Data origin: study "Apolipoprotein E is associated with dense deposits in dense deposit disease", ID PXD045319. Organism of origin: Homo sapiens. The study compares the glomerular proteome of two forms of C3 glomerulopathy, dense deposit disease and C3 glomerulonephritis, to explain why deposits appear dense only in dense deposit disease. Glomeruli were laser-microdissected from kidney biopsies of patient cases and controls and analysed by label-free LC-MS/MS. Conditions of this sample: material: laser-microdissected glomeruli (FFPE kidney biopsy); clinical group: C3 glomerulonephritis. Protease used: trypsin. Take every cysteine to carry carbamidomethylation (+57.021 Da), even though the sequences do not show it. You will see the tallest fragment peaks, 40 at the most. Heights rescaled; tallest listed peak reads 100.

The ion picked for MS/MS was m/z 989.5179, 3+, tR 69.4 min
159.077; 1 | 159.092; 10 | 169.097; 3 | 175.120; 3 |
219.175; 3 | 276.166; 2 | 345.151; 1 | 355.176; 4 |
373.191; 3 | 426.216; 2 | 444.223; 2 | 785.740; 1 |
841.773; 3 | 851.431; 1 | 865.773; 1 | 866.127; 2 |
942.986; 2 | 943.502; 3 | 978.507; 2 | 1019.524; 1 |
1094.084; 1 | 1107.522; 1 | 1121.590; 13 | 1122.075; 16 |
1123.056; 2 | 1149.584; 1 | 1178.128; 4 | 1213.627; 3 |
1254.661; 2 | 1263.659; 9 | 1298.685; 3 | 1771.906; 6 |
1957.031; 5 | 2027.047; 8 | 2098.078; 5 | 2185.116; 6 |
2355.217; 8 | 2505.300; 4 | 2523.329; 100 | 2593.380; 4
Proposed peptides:
1. VSWAPALGSAAALGYHVQFGPLRGGEAQR (90%)
Mods: none | Formula: C134H204N40O37 | Calculated monoisotopic mass: 2965.5311 Da | Bonds covered: 13 of 28 | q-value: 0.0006 | Protein match: von Willebrand factor A domain-containing protein 1 (VWA1, Q6PCB0) | Location: 350-378 | Taxon: Homo sapiens | Observed mass: 2965.532 Da | Stretches of unproven order: V1-W3, G14-E26, A27-Q28
Ions assigned: {"159.077": "int SA", "159.092": "immonium W", "169.097": "b2-H2O", "175.120": "y1", "355.176": "b3-H2O", "373.191": "b3", "426.216": "b4-H2O", "444.223": "b4", "851.431": "b9-H2O", "942.986": "y17^2", "978.507": "y18^2", "1121.590": "y22^2", "1178.128": "y23^2", "1213.627": "y24^2", "1298.685": "y12-NH3", "1771.906": "y16", "2027.047": "y19", "2098.078": "y20", "2185.116": "y21", "2355.217": "y23", "2505.300": "y25-H2O", "2523.329": "y25", "2593.380": "b26"}